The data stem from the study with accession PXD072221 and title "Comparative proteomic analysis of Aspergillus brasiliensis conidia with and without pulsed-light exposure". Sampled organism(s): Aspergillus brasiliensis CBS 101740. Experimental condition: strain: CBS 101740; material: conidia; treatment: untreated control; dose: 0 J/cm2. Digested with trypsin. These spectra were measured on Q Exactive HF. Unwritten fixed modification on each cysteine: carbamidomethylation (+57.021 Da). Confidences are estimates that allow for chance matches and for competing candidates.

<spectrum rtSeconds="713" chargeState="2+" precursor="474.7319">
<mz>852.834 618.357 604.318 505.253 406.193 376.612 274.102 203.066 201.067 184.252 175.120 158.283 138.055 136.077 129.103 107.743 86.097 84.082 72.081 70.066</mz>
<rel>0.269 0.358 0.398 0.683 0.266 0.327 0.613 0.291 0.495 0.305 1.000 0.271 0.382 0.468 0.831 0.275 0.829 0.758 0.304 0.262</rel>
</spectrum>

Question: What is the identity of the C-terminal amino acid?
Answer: Arginine (R).

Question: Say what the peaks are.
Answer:
y1 +R 175.12
y3 +AC 406.19
y4 +V 505.25
y5 +V 604.32
b2 +SD 203.07
b3 +A 274.10
Imm-V 72.08

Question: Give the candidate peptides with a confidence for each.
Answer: SDAAVVACR
Certainty: confident
Other candidates: none in contention

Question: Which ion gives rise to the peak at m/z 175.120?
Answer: m/z 175.120 is y1: the last residue (R), charge 1+.

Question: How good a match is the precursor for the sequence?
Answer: The error is -0.2 ppm, given a calculated m/z of 474.7320.